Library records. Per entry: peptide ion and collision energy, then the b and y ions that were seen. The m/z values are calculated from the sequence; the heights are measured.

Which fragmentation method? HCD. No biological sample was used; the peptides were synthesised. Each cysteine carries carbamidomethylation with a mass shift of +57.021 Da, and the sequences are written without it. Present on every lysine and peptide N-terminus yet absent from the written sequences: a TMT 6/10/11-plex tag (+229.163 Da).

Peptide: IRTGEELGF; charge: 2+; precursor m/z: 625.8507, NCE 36
<peaks>
458.258=1000 [b6^2+]
915.510=530 [b6]
166.086=480 [y1]
223.108=400 [y2]
543.311=360 [b8^2+]
393.737=280 [b5^2+]
514.801=230 [b7^2+]
786.467=150 [b5]
1085.615=120 [b8]
1028.594=90 [b7]
343.254=80 [b1]
908.447=80 [y8]
329.216=30 [b4^2+]
336.192=30 [y3]
499.355=30 [b2]
657.424=30 [b4]
</peaks>

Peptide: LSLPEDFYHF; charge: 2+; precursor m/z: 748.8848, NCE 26
<peaks>
1194.624=1000 [b8]
666.345=620 [b9^2+]
303.145=510 [y2]
884.493=410 [b6]
1031.561=390 [b7]
543.370=160 [b3]
613.277=110 [y4]
466.208=90 [y3]
954.399=80 [y7]
769.466=70 [b5]
343.254=50 [b1]
1154.515=40 [y9]
430.286=30 [b2]
728.304=30 [y5]
1067.483=10 [y8]
</peaks>

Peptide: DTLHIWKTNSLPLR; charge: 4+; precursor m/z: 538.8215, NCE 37
<peaks>
672.404=1000 [y9^2+]
559.329=842 [b3]
348.698=763 [b4^2+]
728.945=395 [y10^2+]
579.364=355 [y8^2+]
446.245=224 [b2]
696.388=224 [b4]
175.119=197 [y1]
385.256=158 [y3]
451.608=118 [b7^3+]
405.240=105 [b5^2+]
585.372=92 [y5]
800.462=92 [y7]
345.197=66 [b1]
531.986=66 [y11^3+]
552.315=66 [b10^3+]
699.415=66 [y6]
523.305=53 [b9^3+]
498.340=39 [y4]
485.290=26 [b8^3+]
590.010=26 [b11^3+]
797.475=26 [y11^2+]
809.472=26 [b5]
498.279=13 [b6^2+]
</peaks>